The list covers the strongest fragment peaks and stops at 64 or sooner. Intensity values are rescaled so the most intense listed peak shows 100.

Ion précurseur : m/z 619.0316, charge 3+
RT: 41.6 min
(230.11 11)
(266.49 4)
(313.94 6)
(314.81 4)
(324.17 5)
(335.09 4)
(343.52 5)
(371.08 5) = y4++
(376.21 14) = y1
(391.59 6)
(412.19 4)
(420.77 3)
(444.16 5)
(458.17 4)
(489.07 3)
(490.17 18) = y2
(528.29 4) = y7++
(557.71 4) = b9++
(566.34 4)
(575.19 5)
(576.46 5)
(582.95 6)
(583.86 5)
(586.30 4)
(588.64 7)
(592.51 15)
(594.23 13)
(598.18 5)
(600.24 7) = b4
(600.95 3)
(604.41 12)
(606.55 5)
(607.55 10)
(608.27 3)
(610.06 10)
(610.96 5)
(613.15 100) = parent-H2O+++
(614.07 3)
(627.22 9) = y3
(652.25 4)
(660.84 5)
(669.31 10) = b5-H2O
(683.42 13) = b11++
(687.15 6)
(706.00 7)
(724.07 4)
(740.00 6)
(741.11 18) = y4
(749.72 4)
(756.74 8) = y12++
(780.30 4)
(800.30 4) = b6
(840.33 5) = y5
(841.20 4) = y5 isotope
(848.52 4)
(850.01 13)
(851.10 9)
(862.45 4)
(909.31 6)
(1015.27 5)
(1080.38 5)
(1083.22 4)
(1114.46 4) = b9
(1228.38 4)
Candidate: [TMT6plex]-LTGVSISQVNHNK[TMT6plex]
How sure: 0.99
Also possible: -
Theoretical neutral mass: 1854.0729 Da | Precursor mass error: +0.0 ppm | Cleavages seen: 8 of 12 | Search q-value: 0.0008 | Organism: Mus musculus | Precursor neutral mass: 1854.073 Da

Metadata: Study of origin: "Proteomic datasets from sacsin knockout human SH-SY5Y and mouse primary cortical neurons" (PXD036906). The origin of the sample is Mus musculus. The enzyme used for digestion was trypsin. Fragmentation = CID. Fragments were measured at unit resolution, so match them within 0.5 m/z.